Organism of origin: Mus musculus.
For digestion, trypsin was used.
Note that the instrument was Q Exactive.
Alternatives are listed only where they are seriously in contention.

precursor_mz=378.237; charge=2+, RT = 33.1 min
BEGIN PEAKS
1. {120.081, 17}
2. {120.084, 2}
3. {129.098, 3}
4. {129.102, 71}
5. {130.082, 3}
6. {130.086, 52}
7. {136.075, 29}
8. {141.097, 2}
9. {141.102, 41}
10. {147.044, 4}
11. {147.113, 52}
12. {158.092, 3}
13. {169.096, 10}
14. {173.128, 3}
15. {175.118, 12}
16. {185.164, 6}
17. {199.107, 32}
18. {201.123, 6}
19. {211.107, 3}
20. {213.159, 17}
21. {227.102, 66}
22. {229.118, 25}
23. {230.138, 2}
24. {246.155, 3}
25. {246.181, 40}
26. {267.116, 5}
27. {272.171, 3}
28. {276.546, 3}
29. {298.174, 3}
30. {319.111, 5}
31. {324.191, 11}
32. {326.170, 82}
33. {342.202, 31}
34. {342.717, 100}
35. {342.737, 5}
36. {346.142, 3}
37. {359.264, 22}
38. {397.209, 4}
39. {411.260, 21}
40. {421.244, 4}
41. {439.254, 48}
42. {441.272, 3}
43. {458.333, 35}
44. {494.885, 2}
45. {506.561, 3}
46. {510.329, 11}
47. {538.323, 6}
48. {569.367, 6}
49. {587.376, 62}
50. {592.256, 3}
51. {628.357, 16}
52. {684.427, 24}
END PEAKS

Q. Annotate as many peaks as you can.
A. 147.113: y1 +K; 246.181: y2 +V; 359.264: y3 +L; 458.333: y4 +V; 587.376: y5 +E; 684.427: y6 +P; 342.717: y6++; 169.096: b2 +AP; 397.209: b4 +EV; 129.102: y1-H2O; 130.086: y1-NH3; 569.367: y5-H2O; 141.102: a2; 185.164: internal-VL-CO; 199.107: internal-PE-CO; 201.123: internal-EV-CO; 211.107: internal-EV-H2O; 213.159: internal-VL; 227.102: internal-PE; 229.118: internal-EV; 324.191: internal-EVL-H2O; 326.170: internal-PEV; 342.202: internal-EVL; 439.254: internal-PEVL; 441.272: internal-EVLV; 538.323: internal-PEVLV

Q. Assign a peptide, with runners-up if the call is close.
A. APEVLVK 99%